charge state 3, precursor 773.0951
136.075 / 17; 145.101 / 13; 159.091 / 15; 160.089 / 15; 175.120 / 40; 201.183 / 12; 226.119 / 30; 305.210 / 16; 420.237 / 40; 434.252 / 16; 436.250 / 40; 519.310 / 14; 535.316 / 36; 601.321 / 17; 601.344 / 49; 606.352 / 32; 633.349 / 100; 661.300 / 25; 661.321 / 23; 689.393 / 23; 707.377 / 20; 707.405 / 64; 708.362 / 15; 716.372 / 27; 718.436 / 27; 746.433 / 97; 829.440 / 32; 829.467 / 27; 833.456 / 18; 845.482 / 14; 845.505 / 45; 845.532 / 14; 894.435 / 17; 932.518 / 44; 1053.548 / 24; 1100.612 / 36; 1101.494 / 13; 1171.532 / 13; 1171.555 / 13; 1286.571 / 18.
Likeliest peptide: [iTRAQ8plex]-MVATPQITAGTILDGVNVGR, 99%
PTMs: an iTRAQ 8-plex tag on the N-terminus | Calculated mass: 2316.2778 Da | Matched intensity: 38% | Bond coverage: 10 of 19 | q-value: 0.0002 | Source protein: Supervillin (Svil, Q8K4L3) | Species: Mus musculus | Precursor neutral mass: 2316.263 Da
Peak identities: 175.120 (y1), 305.210 (whole tag), 436.250 (b1), 535.316 (b2), 601.344 (y6), 606.352 (b3), 689.393 (b4-H2O), 707.405 (b4), 716.372 (y7), 829.440 (y8), 932.518 (b6), 1100.612 (y11)

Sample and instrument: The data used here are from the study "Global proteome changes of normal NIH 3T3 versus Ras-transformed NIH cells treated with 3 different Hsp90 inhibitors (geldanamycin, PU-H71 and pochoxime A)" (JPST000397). The biological source of the sample is Mus musculus. Conditions of this sample: material: cultured fibroblast cells; time: 24 h treatment; medium: DMEM with 10% fetal bovine serum; mixed in run: normal NIH-3T3 and Ras-transformed NIH-3T3 cells treated with vehicle (DMSO), geldanamycin, PU-H71 or pochoxime A. The digesting enzyme was trypsin. Tandem mass spectra were obtained on TripleTOF 5600.